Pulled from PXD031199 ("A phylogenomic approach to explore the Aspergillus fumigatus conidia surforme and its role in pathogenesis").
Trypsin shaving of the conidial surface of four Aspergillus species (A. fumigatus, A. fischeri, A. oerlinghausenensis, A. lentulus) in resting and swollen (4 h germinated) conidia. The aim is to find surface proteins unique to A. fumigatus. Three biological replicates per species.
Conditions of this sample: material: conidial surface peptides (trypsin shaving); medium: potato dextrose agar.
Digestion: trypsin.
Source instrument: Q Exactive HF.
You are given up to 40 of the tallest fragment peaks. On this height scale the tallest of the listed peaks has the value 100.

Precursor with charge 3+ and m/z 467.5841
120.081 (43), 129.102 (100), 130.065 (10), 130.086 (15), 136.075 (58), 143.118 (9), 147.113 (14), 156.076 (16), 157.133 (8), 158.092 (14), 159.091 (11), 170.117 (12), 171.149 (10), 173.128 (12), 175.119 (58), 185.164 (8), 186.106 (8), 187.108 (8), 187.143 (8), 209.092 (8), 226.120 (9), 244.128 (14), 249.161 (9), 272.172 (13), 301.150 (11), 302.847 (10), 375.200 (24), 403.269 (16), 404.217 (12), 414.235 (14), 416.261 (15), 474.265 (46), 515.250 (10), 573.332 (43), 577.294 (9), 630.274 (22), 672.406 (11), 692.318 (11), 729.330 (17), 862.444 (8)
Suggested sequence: VSNPDTTLVIGER
P(correct): 90%
Mods: none | Formula: C59H101N17O22 | Cleavages seen: 5 of 12 | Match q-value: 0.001 | Protein match: Monoterpene epsilon-lactone hydrolase (IFM46972_08171, A0A8H3PDP1) | Residues whose order the peaks leave open: V1-S2, P4-L8, I10-E12
Assignments: 175.119 = y1 | 474.265 = y4 | 573.332 = y5 | 187.108 = b2 | 301.150 = b3 | 158.092 = y1-NH3